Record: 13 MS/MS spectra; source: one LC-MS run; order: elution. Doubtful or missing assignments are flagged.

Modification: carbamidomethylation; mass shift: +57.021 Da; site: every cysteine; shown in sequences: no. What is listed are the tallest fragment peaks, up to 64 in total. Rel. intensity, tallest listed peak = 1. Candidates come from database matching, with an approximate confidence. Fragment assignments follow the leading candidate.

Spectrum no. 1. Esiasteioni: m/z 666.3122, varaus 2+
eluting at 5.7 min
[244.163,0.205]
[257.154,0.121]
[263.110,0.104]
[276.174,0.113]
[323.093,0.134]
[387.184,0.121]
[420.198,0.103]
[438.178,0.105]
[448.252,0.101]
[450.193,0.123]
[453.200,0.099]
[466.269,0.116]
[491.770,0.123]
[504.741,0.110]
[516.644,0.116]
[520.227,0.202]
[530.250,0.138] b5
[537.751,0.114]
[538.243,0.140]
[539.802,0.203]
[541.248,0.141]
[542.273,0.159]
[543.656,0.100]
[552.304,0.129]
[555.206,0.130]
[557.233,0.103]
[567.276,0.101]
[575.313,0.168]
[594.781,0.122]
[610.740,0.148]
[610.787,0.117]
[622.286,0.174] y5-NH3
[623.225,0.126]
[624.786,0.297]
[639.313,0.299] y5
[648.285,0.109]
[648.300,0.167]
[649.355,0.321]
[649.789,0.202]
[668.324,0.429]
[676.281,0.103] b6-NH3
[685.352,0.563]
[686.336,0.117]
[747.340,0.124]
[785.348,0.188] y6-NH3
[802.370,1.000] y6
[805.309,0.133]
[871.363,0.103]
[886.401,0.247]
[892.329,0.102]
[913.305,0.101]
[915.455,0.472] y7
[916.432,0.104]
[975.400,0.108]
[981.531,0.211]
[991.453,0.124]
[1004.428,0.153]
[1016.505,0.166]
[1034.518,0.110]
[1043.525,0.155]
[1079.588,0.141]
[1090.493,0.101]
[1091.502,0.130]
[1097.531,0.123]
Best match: SSNQIYETHPR
Confidence: fairly confident
Calculated mass: 1330.6266 Da
Precursor mass error: -12.6 ppm

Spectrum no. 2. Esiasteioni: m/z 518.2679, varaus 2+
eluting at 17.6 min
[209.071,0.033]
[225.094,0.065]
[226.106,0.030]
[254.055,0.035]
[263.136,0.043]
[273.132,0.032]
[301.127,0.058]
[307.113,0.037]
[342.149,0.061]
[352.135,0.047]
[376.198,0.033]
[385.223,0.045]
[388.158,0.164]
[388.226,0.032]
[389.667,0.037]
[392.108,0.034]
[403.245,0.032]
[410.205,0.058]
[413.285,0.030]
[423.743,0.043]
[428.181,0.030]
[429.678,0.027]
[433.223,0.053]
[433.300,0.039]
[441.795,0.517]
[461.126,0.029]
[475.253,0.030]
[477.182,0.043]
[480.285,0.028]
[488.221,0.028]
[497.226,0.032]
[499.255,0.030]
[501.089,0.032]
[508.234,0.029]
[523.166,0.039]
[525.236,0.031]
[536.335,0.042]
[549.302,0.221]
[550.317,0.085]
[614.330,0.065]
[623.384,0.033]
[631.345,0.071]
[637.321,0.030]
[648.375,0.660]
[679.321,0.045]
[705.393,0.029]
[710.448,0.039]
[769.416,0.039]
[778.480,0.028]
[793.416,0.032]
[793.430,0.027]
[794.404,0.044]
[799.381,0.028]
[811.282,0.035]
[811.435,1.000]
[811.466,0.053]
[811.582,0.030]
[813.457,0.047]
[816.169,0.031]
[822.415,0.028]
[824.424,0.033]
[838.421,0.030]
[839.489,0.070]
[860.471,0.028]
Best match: unassigned

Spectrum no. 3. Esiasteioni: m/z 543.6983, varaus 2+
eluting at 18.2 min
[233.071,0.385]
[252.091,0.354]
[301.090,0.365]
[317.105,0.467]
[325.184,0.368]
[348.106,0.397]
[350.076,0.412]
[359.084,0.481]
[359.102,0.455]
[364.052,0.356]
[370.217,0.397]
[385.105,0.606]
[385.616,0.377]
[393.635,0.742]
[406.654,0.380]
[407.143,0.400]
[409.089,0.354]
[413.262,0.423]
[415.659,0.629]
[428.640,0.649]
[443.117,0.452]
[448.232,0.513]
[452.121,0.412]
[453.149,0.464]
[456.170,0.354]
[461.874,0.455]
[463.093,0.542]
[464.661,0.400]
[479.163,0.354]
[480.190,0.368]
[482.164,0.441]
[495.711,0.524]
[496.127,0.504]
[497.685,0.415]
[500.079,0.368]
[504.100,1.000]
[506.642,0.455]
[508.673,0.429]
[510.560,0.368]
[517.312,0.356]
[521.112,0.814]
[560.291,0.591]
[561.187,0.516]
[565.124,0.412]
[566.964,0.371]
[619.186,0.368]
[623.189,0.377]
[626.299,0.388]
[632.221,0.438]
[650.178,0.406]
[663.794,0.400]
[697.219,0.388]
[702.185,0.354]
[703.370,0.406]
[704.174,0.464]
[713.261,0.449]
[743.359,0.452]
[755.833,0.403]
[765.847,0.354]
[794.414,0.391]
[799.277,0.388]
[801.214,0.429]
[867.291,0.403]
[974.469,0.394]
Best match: no peptide assigned

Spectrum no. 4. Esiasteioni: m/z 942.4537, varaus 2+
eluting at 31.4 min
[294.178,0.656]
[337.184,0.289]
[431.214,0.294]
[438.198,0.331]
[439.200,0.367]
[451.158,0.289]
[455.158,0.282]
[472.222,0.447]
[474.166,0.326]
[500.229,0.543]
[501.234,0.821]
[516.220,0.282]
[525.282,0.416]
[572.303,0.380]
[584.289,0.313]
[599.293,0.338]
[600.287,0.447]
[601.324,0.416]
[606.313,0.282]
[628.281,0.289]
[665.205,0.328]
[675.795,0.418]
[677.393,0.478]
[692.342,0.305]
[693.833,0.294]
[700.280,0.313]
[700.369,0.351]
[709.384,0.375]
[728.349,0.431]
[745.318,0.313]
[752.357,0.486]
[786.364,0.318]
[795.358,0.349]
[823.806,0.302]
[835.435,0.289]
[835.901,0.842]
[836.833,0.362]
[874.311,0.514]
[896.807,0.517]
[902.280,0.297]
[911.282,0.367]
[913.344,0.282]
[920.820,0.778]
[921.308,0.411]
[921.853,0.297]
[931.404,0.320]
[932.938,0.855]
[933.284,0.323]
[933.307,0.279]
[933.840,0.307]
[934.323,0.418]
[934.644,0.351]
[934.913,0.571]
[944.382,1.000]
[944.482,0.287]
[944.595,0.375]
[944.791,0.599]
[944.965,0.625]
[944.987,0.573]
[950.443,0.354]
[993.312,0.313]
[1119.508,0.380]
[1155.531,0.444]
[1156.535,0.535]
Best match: unassigned

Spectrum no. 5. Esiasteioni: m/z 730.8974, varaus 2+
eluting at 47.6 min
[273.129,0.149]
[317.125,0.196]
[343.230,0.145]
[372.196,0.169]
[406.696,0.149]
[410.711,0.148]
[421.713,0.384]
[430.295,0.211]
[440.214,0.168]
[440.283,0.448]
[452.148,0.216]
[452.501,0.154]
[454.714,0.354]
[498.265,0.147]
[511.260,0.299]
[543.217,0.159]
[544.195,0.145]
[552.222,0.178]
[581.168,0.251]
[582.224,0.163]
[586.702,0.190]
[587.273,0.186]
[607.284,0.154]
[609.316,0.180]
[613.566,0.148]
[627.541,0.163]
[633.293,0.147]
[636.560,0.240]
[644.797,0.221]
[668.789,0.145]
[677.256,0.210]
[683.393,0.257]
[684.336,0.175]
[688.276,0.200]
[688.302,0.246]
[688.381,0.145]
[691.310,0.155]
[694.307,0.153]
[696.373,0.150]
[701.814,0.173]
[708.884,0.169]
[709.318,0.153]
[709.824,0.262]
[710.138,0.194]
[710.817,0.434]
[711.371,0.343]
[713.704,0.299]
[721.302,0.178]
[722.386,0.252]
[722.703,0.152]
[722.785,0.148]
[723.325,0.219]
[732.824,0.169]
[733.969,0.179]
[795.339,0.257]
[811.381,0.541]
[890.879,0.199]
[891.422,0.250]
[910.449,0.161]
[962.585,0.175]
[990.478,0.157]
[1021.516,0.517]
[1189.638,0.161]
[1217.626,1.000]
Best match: unknown

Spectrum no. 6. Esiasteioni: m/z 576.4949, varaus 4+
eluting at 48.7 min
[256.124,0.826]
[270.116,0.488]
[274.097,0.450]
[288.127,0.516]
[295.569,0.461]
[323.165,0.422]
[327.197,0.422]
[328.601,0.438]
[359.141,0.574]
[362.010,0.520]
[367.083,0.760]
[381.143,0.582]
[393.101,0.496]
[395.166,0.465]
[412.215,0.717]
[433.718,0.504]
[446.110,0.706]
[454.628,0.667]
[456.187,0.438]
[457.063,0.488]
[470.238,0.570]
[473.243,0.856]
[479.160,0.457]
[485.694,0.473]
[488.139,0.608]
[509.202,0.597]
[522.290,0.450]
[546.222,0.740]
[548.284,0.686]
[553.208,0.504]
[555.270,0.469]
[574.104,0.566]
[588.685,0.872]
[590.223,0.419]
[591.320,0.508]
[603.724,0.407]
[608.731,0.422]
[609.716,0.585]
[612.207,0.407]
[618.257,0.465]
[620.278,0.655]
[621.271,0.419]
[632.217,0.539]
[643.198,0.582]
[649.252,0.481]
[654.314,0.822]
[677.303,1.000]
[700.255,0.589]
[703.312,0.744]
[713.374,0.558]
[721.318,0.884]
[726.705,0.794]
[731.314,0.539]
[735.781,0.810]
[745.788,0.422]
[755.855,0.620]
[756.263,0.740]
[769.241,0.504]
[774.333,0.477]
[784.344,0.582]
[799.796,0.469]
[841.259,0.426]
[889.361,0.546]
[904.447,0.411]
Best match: not identified

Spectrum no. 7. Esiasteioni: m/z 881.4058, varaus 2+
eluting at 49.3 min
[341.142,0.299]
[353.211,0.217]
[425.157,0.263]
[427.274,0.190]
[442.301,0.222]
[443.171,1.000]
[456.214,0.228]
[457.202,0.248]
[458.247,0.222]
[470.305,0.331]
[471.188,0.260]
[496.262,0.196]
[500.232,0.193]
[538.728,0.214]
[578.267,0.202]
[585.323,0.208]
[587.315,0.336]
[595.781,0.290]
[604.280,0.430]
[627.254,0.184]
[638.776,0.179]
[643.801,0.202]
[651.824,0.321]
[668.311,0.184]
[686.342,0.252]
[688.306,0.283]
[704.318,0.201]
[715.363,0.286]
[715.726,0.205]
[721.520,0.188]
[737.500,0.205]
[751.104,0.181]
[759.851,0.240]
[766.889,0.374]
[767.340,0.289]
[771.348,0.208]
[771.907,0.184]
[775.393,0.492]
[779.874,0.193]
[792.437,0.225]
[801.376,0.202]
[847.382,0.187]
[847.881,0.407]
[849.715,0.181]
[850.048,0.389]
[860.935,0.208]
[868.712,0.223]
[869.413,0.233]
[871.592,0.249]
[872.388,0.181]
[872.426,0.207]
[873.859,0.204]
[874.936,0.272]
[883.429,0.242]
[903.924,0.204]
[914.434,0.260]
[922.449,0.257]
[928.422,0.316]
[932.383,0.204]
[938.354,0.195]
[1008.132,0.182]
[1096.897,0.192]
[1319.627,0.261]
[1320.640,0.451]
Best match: no reliable match

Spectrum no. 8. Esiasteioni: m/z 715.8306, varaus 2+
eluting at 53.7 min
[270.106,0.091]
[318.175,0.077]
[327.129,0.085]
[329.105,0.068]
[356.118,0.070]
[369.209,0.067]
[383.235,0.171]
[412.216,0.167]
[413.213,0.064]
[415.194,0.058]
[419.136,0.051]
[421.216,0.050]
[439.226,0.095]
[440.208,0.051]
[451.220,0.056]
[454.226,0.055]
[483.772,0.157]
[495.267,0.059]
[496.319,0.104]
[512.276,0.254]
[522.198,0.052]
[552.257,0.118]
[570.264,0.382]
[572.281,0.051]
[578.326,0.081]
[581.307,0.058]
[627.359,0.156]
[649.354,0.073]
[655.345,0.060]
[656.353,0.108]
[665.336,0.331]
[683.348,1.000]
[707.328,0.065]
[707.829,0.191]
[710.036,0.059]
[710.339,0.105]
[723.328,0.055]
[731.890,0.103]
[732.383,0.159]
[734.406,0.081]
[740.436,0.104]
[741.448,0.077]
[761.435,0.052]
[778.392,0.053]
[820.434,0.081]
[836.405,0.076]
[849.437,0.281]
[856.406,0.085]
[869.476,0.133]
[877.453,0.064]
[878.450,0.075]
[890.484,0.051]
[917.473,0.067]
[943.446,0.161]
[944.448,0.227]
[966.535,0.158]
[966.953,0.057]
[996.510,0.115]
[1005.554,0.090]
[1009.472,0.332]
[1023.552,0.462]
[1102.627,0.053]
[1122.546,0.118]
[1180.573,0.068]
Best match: not identified

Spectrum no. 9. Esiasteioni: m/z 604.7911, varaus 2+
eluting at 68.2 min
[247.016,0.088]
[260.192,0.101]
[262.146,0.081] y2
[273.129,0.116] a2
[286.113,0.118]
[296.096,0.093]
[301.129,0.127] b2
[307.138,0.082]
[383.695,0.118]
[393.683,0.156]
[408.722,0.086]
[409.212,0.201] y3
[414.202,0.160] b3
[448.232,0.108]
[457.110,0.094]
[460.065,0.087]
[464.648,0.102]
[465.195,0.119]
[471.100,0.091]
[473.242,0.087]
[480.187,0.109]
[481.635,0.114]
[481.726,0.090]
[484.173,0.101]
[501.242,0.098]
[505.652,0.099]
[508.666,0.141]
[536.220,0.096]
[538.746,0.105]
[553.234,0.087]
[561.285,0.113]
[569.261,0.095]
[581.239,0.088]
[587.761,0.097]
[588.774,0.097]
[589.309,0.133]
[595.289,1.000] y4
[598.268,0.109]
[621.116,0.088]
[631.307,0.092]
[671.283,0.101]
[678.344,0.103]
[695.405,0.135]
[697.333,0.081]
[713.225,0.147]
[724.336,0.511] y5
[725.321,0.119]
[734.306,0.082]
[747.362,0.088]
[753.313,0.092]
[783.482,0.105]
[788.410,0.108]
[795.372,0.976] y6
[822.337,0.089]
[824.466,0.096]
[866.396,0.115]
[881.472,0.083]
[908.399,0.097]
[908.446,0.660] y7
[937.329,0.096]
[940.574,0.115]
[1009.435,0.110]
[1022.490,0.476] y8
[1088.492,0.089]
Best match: WNLAEWFSR
Confidence: confident
Calculated mass: 1207.5774 Da
Precursor mass error: -8.1 ppm

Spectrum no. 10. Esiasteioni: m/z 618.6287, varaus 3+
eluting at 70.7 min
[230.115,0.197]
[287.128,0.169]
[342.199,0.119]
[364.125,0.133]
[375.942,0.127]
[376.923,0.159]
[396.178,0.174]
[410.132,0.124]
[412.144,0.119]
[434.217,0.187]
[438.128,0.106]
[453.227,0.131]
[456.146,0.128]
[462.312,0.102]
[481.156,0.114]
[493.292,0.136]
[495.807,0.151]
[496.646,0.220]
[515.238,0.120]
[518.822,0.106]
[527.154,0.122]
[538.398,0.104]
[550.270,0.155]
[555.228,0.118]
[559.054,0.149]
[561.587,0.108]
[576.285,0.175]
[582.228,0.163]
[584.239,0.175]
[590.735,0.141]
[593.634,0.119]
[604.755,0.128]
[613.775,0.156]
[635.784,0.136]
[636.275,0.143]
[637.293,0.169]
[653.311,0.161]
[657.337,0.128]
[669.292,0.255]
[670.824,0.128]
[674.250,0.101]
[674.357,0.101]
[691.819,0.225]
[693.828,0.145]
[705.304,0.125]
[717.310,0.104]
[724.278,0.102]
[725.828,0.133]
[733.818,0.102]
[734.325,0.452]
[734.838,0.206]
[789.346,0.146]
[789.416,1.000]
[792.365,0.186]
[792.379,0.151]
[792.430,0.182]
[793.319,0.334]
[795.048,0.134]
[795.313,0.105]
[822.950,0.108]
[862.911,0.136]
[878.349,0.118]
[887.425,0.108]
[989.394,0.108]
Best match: not identified

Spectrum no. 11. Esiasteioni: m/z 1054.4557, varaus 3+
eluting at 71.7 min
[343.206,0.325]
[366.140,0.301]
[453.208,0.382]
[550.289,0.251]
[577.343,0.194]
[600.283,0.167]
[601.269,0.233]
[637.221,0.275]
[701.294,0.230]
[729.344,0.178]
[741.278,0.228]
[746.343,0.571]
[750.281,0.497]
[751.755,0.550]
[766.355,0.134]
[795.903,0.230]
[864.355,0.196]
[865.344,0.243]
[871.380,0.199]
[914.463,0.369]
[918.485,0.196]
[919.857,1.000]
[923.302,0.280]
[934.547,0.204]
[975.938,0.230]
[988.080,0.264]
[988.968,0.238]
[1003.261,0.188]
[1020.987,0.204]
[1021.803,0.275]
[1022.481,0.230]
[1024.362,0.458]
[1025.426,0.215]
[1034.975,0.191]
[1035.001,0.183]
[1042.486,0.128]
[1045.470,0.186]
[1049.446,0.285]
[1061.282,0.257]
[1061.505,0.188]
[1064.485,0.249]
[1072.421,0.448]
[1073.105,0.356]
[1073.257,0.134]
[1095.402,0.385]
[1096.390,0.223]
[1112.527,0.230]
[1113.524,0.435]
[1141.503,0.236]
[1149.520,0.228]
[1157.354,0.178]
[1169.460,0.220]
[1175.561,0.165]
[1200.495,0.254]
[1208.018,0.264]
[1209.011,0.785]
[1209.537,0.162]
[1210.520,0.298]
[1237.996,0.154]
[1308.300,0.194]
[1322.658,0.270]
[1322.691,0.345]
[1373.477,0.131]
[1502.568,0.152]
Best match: not identified

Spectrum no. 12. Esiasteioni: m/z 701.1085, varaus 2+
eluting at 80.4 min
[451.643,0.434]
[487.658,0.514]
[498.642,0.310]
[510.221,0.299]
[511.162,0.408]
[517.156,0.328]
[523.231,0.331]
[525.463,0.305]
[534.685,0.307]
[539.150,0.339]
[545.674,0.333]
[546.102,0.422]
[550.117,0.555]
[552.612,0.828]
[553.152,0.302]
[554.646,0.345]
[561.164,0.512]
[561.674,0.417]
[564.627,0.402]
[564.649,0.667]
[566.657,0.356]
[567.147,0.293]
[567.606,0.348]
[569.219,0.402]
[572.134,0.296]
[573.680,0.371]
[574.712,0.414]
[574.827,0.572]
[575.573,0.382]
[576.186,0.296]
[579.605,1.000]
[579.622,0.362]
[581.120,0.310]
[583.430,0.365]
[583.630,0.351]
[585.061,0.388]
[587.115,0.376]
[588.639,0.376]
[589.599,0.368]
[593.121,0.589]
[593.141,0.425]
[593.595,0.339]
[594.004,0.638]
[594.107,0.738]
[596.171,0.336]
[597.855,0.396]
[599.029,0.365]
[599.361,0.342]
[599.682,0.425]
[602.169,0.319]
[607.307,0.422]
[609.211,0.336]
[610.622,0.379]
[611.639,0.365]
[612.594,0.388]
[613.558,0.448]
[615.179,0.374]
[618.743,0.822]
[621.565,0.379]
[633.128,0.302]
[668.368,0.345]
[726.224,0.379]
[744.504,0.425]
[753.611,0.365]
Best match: unknown

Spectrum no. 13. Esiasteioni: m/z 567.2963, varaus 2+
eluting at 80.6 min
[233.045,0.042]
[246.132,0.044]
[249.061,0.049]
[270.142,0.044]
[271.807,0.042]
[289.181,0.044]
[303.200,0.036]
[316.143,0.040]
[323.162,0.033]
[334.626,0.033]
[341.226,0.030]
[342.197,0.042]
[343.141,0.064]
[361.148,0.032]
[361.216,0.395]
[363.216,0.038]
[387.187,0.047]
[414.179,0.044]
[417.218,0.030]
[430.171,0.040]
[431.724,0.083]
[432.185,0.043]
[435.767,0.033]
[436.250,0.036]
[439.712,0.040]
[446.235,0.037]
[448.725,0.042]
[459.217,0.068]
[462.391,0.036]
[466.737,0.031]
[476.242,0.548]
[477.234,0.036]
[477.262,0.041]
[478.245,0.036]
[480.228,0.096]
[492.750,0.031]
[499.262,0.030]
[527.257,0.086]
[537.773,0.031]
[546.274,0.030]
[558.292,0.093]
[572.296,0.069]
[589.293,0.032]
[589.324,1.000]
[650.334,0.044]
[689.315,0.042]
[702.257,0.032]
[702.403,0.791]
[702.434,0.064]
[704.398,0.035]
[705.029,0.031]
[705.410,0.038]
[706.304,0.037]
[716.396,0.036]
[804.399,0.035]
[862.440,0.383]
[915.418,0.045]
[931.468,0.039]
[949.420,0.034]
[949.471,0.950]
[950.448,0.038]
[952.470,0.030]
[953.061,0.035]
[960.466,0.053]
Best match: no peptide assigned

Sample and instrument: The digest was prepared with trypsin. Analysis was carried out on timsTOF Pro.